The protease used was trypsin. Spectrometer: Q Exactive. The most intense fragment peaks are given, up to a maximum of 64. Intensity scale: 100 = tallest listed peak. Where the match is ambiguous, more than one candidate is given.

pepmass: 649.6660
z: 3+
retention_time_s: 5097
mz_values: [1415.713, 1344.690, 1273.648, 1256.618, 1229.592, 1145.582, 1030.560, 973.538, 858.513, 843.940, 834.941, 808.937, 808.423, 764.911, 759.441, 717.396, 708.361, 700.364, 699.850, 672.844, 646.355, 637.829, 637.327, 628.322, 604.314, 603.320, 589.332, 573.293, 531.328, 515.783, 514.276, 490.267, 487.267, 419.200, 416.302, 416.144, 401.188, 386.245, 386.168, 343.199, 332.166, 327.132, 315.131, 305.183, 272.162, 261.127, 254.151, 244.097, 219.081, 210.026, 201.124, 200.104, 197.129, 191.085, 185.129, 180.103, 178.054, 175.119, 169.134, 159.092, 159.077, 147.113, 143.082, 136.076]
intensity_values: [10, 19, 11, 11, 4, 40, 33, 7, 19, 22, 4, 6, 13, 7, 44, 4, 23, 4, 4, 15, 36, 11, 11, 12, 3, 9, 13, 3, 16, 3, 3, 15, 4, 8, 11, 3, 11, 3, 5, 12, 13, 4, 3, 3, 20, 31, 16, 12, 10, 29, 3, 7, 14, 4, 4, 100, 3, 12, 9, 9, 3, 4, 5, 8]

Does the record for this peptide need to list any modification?
Yes, it has oxidation on M2.

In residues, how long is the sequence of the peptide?
Peptide length = 18 residues.

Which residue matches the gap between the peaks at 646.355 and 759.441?
The peaks are 113.086 apart, matching leucine or isoleucine (L/I) with residue mass 113.084.

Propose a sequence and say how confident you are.
1. LM[Oxidation]ASLAAQDGDVIDDKLR: 0.99

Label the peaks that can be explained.
175.12 = y1 +R, 416.30 = y3 +KL, 531.33 = y4 +D, 646.36 = y5 +D, 759.44 = y6 +I, 858.51 = y7 +V, 973.54 = y8 +D, 487.27 = y8^2+, 1030.56 = y9 +G, 515.78 = y9^2+, 1145.58 = y10 +D, 573.29 = y10^2+, 1273.65 = y11 +Q, 637.33 = y11^2+, 1344.69 = y12 +A, 672.84 = y12^2+, 1415.71 = y13 +A, 708.36 = y13^2+, 764.91 = y14^2+ +L, 808.42 = y15^2+ +S, 843.94 = y16^2+ +A, 261.13 = b2 +LM[Oxidation], 332.17 = b3 +A, 419.20 = b4 +S, 603.32 = b6 +LA, 1256.62 = y11-NH3, 628.32 = y11-H2O^2+, 699.85 = y13-NH3^2+, 834.94 = y16-H2O^2+, 197.13 = b2-CH4SO, 401.19 = b4-H2O, 514.28 = b5-H2O, 143.08 = internal AA, 159.08 = internal AS, 185.13 = internal LA, 191.09 = internal M[Oxidation]A-CO, 200.10 = internal AQ, 201.12 = internal SL, 219.08 = internal M[Oxidation]A, 254.15 = internal ASL-H2O, 272.16 = internal ASL, 315.13 = internal AQD, 343.20 = internal ASLA, 386.17 = internal AAQD, 416.14 = internal QDGD, 637.83 = y11^2+ iso1